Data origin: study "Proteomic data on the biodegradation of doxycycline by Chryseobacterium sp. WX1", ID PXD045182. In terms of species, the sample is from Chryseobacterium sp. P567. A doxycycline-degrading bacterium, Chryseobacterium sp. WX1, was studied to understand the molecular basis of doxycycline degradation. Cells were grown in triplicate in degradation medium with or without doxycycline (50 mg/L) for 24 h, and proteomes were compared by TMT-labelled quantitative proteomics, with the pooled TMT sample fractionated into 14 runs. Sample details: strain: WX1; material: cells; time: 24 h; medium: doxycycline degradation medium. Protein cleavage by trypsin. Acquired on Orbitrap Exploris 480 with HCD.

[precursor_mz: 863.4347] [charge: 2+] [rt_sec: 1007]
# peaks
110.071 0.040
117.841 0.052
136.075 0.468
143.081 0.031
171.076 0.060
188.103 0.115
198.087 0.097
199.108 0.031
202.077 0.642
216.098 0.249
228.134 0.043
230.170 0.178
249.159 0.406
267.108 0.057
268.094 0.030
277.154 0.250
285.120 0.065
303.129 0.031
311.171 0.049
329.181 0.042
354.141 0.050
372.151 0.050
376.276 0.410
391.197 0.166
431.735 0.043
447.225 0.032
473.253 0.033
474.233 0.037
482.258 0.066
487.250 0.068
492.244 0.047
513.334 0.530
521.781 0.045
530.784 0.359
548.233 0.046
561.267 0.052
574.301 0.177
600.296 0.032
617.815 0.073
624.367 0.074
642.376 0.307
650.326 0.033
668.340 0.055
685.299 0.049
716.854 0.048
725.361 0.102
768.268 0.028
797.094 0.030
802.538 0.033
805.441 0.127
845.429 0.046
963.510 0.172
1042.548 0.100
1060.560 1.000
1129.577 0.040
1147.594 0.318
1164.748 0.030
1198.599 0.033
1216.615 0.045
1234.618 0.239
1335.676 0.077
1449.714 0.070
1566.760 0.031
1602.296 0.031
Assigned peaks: 376.276 [y1], 513.334 [y2], 642.376 [y3], 805.441 [y4], 963.510 [y6], 482.258 [y6²⁺], 1060.560 [y7], 530.784 [y7²⁺], 1147.594 [y8], 574.301 [y8²⁺], 1234.618 [y9], 617.815 [y9²⁺], 1335.676 [y10], 668.340 [y10²⁺], 1449.714 [y11], 725.361 [y11²⁺], 277.154 [b2], 391.197 [b3], 492.244 [b4], 624.367 [y3-H2O], 845.429 [y5-NH3], 473.253 [y6-H2O²⁺], 1042.548 [y7-H2O], 521.781 [y7-H2O²⁺], 1129.577 [y8-H2O], 1216.615 [y9-H2O], 716.854 [y11-NH3²⁺], 474.233 [b4-H2O], 561.267 [b5-H2O], 249.159 [a2], 188.103 [int NT-CO], 198.087 [int NT-H2O], 199.108 [int PT], 216.098 [int NT], 228.134 [int LN], 267.108 [int EH], 285.120 [int NTS-H2O], 303.129 [int NTS], 311.171 [int LNT-H2O], 329.181 [int LNT], 548.233 [int PTGYE], 110.071 [Imm-H], 136.075 [Imm-Y], 230.170 [cleaved tag]
Best candidate: YLNTSSPTGYEHK(tmt) 0.99
Modified residues: a TMT 6/10/11-plex tag on K13
Chemical formula: C74[13C]4H117N18[15N]O25
Calculated monoisotopic mass: 1724.8573 Da
Explained intensity: 83%
Bond coverage: 10 of 12
Measured neutral mass: 1724.855 Da